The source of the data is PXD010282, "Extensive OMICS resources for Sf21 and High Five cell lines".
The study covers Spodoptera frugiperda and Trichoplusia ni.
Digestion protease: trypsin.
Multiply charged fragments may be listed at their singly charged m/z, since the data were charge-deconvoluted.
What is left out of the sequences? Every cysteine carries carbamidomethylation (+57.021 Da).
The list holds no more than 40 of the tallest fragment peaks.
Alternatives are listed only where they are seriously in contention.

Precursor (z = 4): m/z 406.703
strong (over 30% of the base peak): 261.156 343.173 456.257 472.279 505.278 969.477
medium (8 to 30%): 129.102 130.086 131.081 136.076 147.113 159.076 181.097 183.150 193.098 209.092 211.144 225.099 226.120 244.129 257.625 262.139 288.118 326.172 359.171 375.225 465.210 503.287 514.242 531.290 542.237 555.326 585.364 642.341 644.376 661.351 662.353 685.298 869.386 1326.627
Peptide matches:
* LPSHGYPTEHPFNK 0.99
Mods: none
Formula: C75H106N20O21
Calculated monoisotopic mass: 1622.7841 Da
Backbone bonds with an ion: 7 of 13
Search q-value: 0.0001
Precursor neutral mass: 1622.783 Da
Peak identities:
m/z 505.278: y4
m/z 969.477: y8
m/z 261.156: y2
m/z 129.102: y1-H2O
m/z 147.113: y1
m/z 542.237: int PSHGY
m/z 1326.627: y11
m/z 183.150: a2
m/z 136.076: imm(Y)
m/z 642.341: y5
m/z 244.129: y2-NH3
m/z 359.171: int PFN
m/z 130.086: y1-NH3
m/z 465.210: int PTEH
m/z 211.144: b2
m/z 131.081: y2++